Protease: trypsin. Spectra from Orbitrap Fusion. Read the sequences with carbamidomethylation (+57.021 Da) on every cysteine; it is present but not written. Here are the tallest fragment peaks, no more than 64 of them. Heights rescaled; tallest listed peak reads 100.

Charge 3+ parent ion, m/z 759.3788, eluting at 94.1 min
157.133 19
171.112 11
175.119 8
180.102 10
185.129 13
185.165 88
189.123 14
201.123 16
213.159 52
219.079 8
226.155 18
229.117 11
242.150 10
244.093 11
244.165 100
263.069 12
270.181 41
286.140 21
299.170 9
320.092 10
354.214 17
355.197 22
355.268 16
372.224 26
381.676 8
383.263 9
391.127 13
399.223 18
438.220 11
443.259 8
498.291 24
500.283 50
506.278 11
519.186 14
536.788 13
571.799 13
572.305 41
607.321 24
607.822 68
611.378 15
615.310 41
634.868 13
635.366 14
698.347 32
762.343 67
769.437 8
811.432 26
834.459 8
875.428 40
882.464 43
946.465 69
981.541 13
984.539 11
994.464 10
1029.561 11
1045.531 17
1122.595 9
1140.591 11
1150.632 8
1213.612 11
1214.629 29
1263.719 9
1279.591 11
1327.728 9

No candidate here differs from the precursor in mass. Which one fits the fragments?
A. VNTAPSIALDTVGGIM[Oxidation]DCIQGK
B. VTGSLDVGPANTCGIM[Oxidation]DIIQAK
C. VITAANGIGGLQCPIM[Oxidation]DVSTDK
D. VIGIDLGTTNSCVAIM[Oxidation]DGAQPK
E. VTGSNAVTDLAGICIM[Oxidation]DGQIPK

Which one? D, VIGIDLGTTNSCVAIM[Oxidation]DGAQPK.

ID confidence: near certain
Ion assignments:
157.133,internal-AI-CO
171.112,internal-IG
185.129,internal-AI
185.165,a2
201.123,internal-ID-CO
213.159,b2
226.155,y2-H2O
229.117,internal-ID
244.093,internal-DGA
244.165,y2
263.069,internal-M[Oxidation]D
270.181,b3
286.140,internal-GID
320.092,internal-M[Oxidation]DG
354.214,y3-H2O
355.197,y3-NH3
355.268,a4
372.224,y3
381.676,y7 2+
383.263,b4
391.127,internal-M[Oxidation]DGA
399.223,internal-IGID
438.220,y8 2+
443.259,y4
498.291,b5
500.283,y5
611.378,b6
615.310,y6
698.347,y7-CH4SO
762.343,y7
769.437,b8
811.432,y8-CH4SO
875.428,y8
882.464,y9-CH4SO
946.465,y9
981.541,y10-CH4SO
984.539,b10
1045.531,y10